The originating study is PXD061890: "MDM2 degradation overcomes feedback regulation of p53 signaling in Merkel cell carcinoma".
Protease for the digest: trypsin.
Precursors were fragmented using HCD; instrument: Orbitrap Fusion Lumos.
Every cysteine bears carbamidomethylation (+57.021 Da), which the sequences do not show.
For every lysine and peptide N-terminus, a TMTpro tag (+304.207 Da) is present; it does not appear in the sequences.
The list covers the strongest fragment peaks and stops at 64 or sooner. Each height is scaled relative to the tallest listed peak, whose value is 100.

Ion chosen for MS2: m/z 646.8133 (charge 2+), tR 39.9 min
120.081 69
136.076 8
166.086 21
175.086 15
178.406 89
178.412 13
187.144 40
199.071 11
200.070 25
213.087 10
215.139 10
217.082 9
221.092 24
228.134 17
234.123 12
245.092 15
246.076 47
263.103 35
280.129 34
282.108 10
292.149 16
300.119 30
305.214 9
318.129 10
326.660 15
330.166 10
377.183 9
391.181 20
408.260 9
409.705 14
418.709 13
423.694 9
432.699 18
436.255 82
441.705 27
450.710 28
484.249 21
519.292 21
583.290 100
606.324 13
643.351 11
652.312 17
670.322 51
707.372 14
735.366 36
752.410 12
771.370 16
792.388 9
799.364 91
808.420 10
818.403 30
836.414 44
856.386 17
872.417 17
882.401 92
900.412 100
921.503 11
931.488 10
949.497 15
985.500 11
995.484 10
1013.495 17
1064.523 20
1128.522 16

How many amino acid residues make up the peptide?
8 amino acid residues.

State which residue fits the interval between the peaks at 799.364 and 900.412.
Taking the difference yields 101.048, in agreement with threonine (T), residue mass 101.048.

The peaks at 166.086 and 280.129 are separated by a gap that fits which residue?
Peak-to-peak difference 114.043; matches asparagine (N), residue mass 114.043.

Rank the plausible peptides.
MM(+15.99)SETLNF
ID confidence: 0.98

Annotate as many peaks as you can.
imm(F): 120.08
y1: 166.09
internal TL-28: 187.14
internal SE-18: 199.07
internal TL: 215.14
internal SE: 217.08
internal LN: 228.13
y2-17: 263.10
y2: 280.13
internal SET-18: 300.12
whole tag: 305.21
internal SET: 318.13
a1: 408.26
b1: 436.26
b2-64: 519.29
b2: 583.29
b3-64: 606.32
b3-18: 652.31
b3: 670.32
b4-64: 735.37
a4: 771.37
b4: 799.36
b5-64: 836.41
a5: 872.42
b5-18: 882.40
b5: 900.41
b6-64: 949.50
a6: 985.50
b6-18: 995.48
b6: 1013.50